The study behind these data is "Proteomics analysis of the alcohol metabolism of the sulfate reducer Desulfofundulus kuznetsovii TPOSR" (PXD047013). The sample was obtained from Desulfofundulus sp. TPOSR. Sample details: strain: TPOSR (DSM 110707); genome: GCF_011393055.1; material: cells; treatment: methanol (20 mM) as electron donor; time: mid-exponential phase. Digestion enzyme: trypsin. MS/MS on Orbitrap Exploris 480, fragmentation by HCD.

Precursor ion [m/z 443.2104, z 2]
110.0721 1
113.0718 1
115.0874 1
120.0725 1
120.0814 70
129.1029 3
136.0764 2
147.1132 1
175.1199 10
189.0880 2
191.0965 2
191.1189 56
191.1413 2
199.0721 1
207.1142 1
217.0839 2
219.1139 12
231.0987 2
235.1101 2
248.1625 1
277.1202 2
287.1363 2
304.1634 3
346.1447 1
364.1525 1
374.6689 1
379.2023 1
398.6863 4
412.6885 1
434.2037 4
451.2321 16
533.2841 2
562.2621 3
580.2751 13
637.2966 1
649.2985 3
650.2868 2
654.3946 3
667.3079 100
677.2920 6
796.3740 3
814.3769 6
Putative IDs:
* AFSEFER (prob. 99%)
Modifications: none | Molecular formula: C40H56N10O13 | Calculated mass: 884.4028 Da | Mass error: +3.9 ppm | Backbone bonds with an ion: 6 of 6 | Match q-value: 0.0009 | Measured neutral mass: 884.406 Da
Matched peaks: 175.1199 -> y1 | 304.1634 -> y2 | 451.2321 -> y3 | 580.2751 -> y4 | 667.3079 -> y5 | 814.3769 -> y6 | 219.1139 -> b2 | 287.1363 -> y2-NH3 | 562.2621 -> y4-H2O | 649.2985 -> y5-H2O | 650.2868 -> y5-NH3 | 796.3740 -> y6-H2O | 398.6863 -> y6-H2O++ | 191.1189 -> a2 | 434.2037 -> precursor-H2O++ | 189.0880 -> SE-CO internal | 199.0721 -> SE-H2O internal | 207.1142 -> FS-CO internal | 217.0839 -> SE internal | 235.1101 -> FS internal | 277.1202 -> EF internal | 364.1525 -> FSE internal | 120.0814 -> immonium F